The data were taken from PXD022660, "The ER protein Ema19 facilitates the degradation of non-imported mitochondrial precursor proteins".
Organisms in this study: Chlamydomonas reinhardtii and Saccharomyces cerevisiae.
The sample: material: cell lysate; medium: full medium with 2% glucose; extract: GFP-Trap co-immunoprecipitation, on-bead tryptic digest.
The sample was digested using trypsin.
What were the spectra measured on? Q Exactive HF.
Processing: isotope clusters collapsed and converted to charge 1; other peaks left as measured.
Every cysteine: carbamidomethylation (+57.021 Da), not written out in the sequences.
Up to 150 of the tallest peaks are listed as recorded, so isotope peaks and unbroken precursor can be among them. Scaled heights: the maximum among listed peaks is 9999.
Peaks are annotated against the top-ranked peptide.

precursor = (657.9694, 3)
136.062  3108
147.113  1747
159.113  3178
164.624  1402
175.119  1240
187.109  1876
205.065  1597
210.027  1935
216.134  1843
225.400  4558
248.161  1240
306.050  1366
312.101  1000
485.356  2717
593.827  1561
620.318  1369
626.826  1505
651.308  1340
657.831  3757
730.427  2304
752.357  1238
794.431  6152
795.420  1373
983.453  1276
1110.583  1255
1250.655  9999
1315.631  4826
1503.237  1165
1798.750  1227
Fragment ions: 147.113 -> y1, 248.161 -> y2, 651.308 -> y6, 752.357 -> y7, 983.453 -> y10, 187.109 -> b2, 159.113 -> a2
Sequences that fit:
  SVKTDSEQNGSSTM[+15.9949]ANATK	good, 90%
Modifications: oxidation on M14
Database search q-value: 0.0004
From protein: Antiviral helicase SKI2 (SKI2, P35207)
Location: 166-184
Species: Saccharomyces cerevisiae
Order not fixed by the main ion series: S1-V2, K3-N9, G10-S12, M14-A17